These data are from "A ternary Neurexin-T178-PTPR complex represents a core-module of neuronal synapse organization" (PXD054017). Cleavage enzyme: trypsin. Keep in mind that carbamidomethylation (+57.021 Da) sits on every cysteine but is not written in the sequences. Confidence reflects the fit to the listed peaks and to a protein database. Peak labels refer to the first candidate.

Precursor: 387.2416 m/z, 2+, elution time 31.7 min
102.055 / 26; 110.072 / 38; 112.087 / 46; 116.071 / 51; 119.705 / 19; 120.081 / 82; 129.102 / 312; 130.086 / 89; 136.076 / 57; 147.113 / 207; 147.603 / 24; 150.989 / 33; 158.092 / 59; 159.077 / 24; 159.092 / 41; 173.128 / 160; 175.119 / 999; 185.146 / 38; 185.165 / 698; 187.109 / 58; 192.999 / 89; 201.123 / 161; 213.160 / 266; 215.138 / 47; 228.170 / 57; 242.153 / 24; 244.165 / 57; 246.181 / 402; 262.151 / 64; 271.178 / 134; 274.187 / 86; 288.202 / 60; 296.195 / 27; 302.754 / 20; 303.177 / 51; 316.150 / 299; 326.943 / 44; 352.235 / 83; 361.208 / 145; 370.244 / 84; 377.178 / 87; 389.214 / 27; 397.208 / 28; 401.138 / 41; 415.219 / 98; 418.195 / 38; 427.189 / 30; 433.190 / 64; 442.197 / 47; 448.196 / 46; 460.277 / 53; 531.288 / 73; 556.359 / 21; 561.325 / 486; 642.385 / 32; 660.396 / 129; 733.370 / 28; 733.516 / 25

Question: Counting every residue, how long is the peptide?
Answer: 7 residues in total.

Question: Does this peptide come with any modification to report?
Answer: The answer is no.

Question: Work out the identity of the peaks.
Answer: 147.11 -> y1 | 246.18 -> y2 | 361.21 -> y3 | 460.28 -> y4 | 561.33 -> y5 | 660.40 -> y6 | 213.16 -> b2 | 129.10 -> y1-18 | 130.09 -> y1-17 | 228.17 -> y2-18 | 642.39 -> y6-18 | 296.20 -> b3-18 | 185.17 -> a2 | 316.15 -> internal-TVD | 415.22 -> internal-VTVD

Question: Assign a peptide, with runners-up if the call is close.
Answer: IVTVDVK (0.99)

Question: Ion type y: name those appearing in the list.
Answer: y1, y2, y3, y4, y5 and y6.

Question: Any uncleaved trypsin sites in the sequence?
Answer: Zero missed sites.

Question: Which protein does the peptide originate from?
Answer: Protein sidekick-2 (Sdk2, Q6V4S5, Mus musculus), residues 1777 to 1783 (shared; other genes: 1).

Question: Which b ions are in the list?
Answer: b2.